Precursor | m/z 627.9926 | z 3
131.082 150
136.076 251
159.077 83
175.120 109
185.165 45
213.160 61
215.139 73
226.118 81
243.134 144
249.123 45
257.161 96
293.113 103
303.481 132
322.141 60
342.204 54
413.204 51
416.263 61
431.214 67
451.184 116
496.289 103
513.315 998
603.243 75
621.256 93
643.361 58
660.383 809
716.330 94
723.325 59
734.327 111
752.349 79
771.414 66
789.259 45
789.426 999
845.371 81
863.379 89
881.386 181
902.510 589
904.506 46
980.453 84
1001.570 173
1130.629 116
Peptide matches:
* SAYESTLEVLEFPQIR: 99%
Elemental formula: C85H132N20O28
Intensity explained: 89%
Backbone bonds with an ion: 11 of 15
Measured neutral mass: 1880.956 Da
Order not fixed by the main ion series: S1-A2, S5-L7, Q14-I15
Explained peaks: 789.426 = y6+, 513.315 = y4+, 660.383 = y5+, 902.510 = y7+, 136.076 = immonium Y, 881.386 = b8+, 1001.570 = y8+, 131.082 = a2+, 243.134 = int. LE, 451.184 = b4+, 1130.629 = y9+, 175.120 = y1+, 293.113 = int. YE, 496.289 = y4-NH3+, 257.161 = y4++, 621.256 = b6-H2O+, 863.379 = b8-H2O+, 980.453 = b9+, 159.077 = b2+, 226.118 = int. PQ, 752.349 = b7+, 215.139 = int. TL, 431.214 = int. ESTL, 771.414 = y6-H2O+, 416.263 = y3+, 213.160 = int. VL, 322.141 = b3+, 643.361 = y5-NH3+, 342.204 = int. LEV, 185.165 = int. VL-CO

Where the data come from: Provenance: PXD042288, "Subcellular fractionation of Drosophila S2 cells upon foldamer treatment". Sample from Drosophila melanogaster. Cells were separated with a subcellular protein fractionation kit with an adapted MNase step, then digested by iST with SP3. Peptides were run on nanoLC C18 with a 50-min gradient and DDA on a Q Exactive HF or Orbitrap Exploris 480. The sample: material: cultured cells; medium: Schneider's Drosophila medium; time: 48 h. Digestion enzyme: trypsin. The measurements used Q Exactive HF as the mass spectrometer and HCD for fragmentation.